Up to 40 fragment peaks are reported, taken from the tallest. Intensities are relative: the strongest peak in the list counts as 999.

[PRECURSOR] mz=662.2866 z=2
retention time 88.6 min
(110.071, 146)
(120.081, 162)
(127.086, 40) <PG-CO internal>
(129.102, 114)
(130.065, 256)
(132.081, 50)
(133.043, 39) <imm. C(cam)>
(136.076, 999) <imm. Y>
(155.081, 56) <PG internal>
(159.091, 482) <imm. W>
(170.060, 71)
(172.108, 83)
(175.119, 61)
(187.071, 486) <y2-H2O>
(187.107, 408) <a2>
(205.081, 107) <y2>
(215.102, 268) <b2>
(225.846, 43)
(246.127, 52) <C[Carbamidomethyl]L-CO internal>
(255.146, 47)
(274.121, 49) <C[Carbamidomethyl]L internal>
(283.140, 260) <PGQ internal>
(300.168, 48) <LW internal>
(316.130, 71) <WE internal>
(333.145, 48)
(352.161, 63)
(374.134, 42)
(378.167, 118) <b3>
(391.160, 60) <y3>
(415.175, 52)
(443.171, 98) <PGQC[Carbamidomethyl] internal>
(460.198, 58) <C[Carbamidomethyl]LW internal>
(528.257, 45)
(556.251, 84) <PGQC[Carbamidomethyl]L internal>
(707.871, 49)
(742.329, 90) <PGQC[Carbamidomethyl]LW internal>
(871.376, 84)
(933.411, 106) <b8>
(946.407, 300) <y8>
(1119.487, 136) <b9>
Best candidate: DVYPGQC[Carbamidomethyl]LWEG, 0.60; anything else, 0.40

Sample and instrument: The sample was sourced from Homo sapiens. Conditions of this sample: strain: Expi293F; material: purified recombinant PBAF complex bound to acetylated nucleosome; treatment: DSS cross-linking with ADP-BeF3. Enzymatic digestion was performed using trypsin. Peptides were fragmented with HCD and the spectra were recorded on Q Exactive.